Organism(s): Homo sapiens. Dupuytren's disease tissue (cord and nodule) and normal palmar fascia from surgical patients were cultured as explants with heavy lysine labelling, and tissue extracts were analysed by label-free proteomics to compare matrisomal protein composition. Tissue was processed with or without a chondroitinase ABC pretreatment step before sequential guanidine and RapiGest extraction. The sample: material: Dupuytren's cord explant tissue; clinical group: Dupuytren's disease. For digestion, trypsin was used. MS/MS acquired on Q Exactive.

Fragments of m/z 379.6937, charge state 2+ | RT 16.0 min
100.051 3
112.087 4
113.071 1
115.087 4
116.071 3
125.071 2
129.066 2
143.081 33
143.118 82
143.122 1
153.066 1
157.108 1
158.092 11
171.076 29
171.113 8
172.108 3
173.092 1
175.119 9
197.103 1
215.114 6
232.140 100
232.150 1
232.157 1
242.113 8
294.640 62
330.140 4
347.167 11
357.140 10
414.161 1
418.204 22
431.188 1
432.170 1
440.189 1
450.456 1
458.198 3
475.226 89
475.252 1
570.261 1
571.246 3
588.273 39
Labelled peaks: 175.119 y1 +R, 232.140 y2 +G, 347.167 y3 +D, 418.204 y4 +A, 475.226 y5 +G, 588.273 y6 +P(ox), 294.640 y6^2+, 171.113 b2 +GL, 157.108 y1-18, 158.092 y1-17, 215.114 y2-17, 330.140 y3-17, 458.198 y5-17, 570.261 y6-18, 571.246 y6-17, 143.118 a2, 129.066 int GA, 143.081 int P(ox)G-28, 171.076 int P(ox)G, 242.113 int P(ox)GA, 357.140 int P(ox)GAD, 414.161 int P(ox)GADG, 112.087 immonium R-17
Match: GLP(ox)GADGR
Conf.: strong
Modified residues: oxidation on P3; Calculated mass: 757.3719 Da; Precursor mass error: +1.3 ppm; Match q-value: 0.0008; From protein: Collagen alpha-2(I) chain (COL1A2, P08123); Species: Homo sapiens; Precursor neutral mass: 757.373 Da